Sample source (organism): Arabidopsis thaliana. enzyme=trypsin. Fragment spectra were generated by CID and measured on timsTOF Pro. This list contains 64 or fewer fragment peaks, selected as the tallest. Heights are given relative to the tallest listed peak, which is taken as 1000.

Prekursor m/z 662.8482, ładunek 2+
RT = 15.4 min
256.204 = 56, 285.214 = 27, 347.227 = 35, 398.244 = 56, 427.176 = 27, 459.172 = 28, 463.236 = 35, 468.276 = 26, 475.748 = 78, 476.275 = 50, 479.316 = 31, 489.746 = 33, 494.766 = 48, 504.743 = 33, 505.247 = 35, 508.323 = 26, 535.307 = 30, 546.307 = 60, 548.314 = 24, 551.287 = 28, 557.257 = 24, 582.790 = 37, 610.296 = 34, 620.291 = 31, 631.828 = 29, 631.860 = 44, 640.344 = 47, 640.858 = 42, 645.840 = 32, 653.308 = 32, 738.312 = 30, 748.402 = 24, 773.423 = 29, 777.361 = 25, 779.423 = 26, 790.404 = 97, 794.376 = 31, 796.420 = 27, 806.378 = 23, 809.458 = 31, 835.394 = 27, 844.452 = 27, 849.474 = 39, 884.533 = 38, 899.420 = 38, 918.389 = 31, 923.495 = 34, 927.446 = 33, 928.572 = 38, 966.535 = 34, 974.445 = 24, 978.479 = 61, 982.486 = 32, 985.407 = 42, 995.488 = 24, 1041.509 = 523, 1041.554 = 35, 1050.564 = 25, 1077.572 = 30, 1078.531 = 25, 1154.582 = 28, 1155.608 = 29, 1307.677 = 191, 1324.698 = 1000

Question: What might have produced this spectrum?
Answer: (cam)-LINHENAEVTK (confidence 0.85)

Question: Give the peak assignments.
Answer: y3 347.23, y4 476.28, y7 790.40, y8 927.45, y9 1041.51, y10 1154.58, b3 398.24, b4 535.31, b8 978.48, b8^2+ 489.75, a2 256.20, prec 1324.70

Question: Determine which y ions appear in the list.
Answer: y3, y4, y7, y8, y9 and y10.

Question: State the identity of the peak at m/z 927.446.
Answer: m/z 927.446 is assigned as y8, that is, the last 8 residues (HENAEVTK), charge 1+.

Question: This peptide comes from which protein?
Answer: V-type proton ATPase subunit H (VHA-H, Q9LX65), residues 410 to 420; it is shared, with other genes numbering 6.

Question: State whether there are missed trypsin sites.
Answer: None.